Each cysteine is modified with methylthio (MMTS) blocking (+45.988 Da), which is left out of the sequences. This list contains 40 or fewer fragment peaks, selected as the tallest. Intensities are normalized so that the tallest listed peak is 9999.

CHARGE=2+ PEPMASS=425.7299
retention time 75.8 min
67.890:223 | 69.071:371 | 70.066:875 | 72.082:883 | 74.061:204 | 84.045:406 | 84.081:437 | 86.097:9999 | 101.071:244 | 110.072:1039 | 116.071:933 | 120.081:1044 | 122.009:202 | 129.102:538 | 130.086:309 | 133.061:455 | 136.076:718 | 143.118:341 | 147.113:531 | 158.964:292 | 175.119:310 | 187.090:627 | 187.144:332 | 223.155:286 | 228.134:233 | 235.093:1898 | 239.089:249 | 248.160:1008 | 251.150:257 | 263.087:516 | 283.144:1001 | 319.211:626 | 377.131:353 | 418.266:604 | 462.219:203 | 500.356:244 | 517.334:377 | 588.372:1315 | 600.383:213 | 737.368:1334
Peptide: ICAVGITK [99%]
Modified residues: only the fixed ones
Molecular formula: C36H67N9O10S2
Precursor mass error: +0.0 ppm
Explained intensity: 64%
Backbone bonds with an ion: 6 of 7
From protein: Exportin-2 (CSE1L, P55060)
Species: Homo sapiens
Stretches of unproven order: G5-I6
Explained peaks: imm(L/I) at 86.10 | a2 at 235.09 | y7 at 737.37 | y6 at 588.37 | y2 at 248.16 | imm(V) at 72.08 | y4 at 418.27 | y1-H2O at 129.10 | y1 at 147.11 | b2 at 263.09 | imm(K-NH3) at 84.08 | y5 at 517.33 | int(CAVG) at 377.13 | y1-NH3 at 130.09 | int(AVG) at 228.13 | imm(T) at 74.06

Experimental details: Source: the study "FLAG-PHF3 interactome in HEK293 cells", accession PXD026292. Sample from Homo sapiens. Sample conditions: strain: HEK293T; material: cells (anti-FLAG immunoprecipitate); time: 48 h after transfection. Peptides were produced with trypsin as the protease. These are HCD spectra acquired on Q Exactive.